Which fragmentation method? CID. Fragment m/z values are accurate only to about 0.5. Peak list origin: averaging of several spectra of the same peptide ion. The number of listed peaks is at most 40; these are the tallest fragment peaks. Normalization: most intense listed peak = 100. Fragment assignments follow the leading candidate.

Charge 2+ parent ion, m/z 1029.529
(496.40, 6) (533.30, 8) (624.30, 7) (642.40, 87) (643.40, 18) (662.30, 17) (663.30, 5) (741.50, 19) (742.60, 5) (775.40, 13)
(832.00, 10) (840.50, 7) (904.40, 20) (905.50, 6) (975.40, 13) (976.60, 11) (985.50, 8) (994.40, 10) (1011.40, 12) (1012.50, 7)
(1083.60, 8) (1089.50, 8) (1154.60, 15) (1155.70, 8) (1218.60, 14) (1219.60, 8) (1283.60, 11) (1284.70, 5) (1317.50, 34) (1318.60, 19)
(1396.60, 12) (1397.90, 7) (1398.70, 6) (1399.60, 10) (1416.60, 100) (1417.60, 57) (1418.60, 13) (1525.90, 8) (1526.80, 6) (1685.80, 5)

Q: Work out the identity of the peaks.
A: 533.30 is b5, 624.30 is y6-18, 642.40 is y6, 643.40 is y6+i, 662.30 is b6, 663.30 is b6+i, 741.50 is y7, 742.60 is y7+i, 775.40 is b7, 832.00 is y15^2, 840.50 is y8, 904.40 is b8, 905.50 is b8+i, 975.40 is b9, 976.60 is b9+i, 1083.60 is y10, 1089.50 is b10, 1154.60 is y11, 1155.70 is y11+i, 1218.60 is b11, 1219.60 is b11+i, 1283.60 is y12, 1284.70 is y12+i, 1317.50 is b12, 1318.60 is b12+i, 1396.60 is y13, 1399.60 is b13-17, 1416.60 is b13, 1417.60 is b13+i, 1525.90 is y14, 1526.80 is y14+i, 1685.80 is b16

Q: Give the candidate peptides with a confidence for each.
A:
#1 E[Glu->pyro-Glu]GQVHELEANEVVPGDILK (very high)

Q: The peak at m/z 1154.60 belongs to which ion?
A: That peak, m/z 1154.60, is y11: the last 11 residues (ANEVVPGDILK), charge 1+.

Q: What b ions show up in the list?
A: b5, b6, b7, b8, b9, b10, b11, b12, b13 and b16.

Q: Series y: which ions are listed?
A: y6, y7, y8, y10, y11, y12, y13, y14 and y15.